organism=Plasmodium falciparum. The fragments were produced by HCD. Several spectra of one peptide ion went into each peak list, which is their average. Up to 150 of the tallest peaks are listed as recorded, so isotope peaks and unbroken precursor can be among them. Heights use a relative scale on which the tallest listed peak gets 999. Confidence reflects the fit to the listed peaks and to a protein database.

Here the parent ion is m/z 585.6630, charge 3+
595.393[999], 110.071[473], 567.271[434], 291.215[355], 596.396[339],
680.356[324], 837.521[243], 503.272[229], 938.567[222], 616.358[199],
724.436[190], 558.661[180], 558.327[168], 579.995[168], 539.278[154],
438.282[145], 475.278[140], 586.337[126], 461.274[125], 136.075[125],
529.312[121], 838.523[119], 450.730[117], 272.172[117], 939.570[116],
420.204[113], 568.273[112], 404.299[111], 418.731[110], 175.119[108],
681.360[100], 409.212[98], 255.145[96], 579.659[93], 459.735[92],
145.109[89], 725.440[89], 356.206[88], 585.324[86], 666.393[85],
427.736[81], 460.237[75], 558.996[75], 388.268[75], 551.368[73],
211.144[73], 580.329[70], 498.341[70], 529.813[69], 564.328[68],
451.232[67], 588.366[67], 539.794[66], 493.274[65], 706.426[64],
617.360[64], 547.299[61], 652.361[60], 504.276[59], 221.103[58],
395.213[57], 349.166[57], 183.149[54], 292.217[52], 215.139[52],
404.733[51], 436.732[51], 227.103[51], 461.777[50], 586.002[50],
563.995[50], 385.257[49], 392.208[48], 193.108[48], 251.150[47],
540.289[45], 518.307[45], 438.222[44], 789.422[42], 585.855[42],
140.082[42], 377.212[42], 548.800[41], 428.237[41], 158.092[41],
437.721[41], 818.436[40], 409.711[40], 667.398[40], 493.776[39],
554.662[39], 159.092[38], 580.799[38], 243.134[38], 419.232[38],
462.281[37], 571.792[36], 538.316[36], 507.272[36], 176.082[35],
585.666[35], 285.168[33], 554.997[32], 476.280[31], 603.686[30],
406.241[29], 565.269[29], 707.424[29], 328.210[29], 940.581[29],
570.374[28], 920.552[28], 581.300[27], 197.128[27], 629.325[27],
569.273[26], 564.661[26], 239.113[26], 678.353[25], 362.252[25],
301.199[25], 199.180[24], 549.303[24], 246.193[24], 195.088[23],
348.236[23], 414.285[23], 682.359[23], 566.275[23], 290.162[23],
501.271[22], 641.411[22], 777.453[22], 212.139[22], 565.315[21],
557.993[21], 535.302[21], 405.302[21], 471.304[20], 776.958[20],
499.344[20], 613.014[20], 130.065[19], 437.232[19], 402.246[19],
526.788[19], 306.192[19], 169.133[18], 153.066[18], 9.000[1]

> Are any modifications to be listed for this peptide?
Yes. The peptide carries the following: an iTRAQ 4-plex tag on the N-terminus and oxidation on M2.

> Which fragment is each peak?
y1 175.119
y2 272.172
y3 385.257
y4 498.341
y5 595.393
y6 724.436
y7 837.521
y8 938.567
y9 2+ 538.316
b2 349.166
b3 420.204
b4 567.271
b5 680.356
b6 2+ 409.212
b7 2+ 459.735
b9 2+ 580.799
b10 2+ 629.325
y1-NH3 158.092
y2-NH3 255.145
y6-H2O 706.426
y8-H2O 920.552
y8-NH3 2+ 461.274
y9-H2O 2+ 529.312
b2-CH4SO 285.168
b3-CH4SO 356.206
b4-CH4SO 503.272
b5-CH4SO 616.358
b7-H2O 2+ 450.730
b8-H2O 2+ 507.272
b9-H2O 2+ 571.792
a3 392.208
a4 539.278
a5 652.361
p-CH4SO 3+ 564.328
p-H2O 3+ 579.659
p 3+ 585.666
internal PL-CO 183.149
internal TL-H2O 197.128
internal PL 211.144
internal TL 215.139
internal HT-H2O 221.103
internal EP 227.103
internal HT 239.113
internal LE 243.134
internal LH 251.150
imm H 110.071
tag ion 145.109
b6 2+ 13C 409.711
b7-H2O 2+ 13C 451.232
b7 2+ 13C 460.237
y8-NH3 2+ 13C 461.777
y8-NH3 2+ 13C2 462.281
y4 13C 499.344
b4-CH4SO 13C 504.276
y9-H2O 2+ 13C 529.813
a4 13C 540.289
p-CH4SO 3+ 13C 564.661
b4 13C 568.273
b4 13C2 569.273
p-H2O 3+ 13C 579.995
p-H2O 3+ 13C2 580.329
b9 2+ 13C 581.300
p 3+ 13C 586.002
y5 13C 596.396
b5-CH4SO 13C 617.360
b5 13C 681.360
b5 13C2 682.359
y6-H2O 13C 707.424
y6 13C 725.440
y7 13C 838.523
y8 13C 939.570
y8 13C2 940.581

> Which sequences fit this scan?
(itraq4)-GM(ox)AFLHTLEPLIPR
Posterior probability: 99%

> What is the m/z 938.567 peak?
Identity of m/z 938.567: y8 - the last 8 residues (TLEPLIPR), charge 1+.

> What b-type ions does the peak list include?
b2, b3, b4, b5, b6, b7, b9 and b10.

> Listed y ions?
y1, y2, y3, y4, y5, y6, y7, y8 and y9.